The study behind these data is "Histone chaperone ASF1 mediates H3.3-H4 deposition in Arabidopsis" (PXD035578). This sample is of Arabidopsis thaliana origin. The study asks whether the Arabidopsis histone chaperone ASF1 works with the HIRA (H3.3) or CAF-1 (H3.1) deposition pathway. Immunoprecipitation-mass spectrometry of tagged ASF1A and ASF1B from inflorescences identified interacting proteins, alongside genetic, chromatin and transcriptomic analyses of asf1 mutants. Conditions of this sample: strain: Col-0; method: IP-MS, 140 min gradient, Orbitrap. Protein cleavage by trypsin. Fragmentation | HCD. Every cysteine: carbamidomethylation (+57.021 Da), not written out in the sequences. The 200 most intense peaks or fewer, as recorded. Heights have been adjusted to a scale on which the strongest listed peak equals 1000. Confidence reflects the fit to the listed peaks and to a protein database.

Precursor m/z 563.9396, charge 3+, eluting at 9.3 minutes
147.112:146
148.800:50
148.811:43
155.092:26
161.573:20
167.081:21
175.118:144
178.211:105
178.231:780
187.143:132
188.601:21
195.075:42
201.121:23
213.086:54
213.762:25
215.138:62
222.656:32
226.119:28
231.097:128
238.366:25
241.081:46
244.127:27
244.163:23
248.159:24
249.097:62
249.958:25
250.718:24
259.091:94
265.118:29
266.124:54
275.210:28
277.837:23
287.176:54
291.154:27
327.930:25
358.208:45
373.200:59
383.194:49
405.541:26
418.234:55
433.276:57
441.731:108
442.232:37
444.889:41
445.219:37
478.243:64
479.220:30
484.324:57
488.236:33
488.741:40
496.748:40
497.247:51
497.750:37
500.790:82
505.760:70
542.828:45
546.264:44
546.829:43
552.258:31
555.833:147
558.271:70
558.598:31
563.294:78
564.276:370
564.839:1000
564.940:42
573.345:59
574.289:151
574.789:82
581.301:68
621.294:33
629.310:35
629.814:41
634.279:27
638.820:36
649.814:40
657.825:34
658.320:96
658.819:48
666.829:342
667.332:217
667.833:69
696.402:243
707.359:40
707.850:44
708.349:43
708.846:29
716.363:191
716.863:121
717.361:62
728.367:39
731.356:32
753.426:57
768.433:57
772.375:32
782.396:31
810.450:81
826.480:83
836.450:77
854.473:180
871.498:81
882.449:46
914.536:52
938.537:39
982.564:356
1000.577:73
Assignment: EEVGQHQHGDELRR
Chance of being right: 0.99
Other candidates: none in contention
Molecular formula: C68H108N26O25
Monoisotopic mass: 1688.7979 Da
Bonds covered: 9 of 13
Protein's organism: Arabidopsis thaliana
Peak labels: 175.118 y1, 222.656 y3^2, 231.097 a2, 241.081 b2-H2O, 259.091 b2, 287.176 y4^2, 373.200 y6^2, 441.731 y7^2, 442.232 y7^2 isotope, 444.889 y11^3, 496.748 y8-H2O^2, 497.247 y8-NH3^2, 497.750 y8-NH3^2 isotope, 505.760 y8^2, 558.271 p-NH3^3, 573.345 y4, 574.289 y9^2, 574.789 y9^2 isotope, 629.310 y10-H2O^2, 629.814 y10-H2O^2 isotope, 657.825 y11-H2O^2, 658.320 y11-NH3^2, 658.819 y11-NH3^2 isotope, 666.829 y11^2, 667.332 y11^2 isotope, 667.833 y11^2 2nd isotope, 707.359 y12-H2O^2, 707.850 y12-NH3^2, 708.349 y12-NH3^2 isotope, 708.846 y12-NH3^2 2nd isotope, 716.363 y12^2, 716.863 y12^2 isotope, 717.361 y12^2 2nd isotope, 728.367 y6-NH3, 772.375 y13-NH3^2, 882.449 y7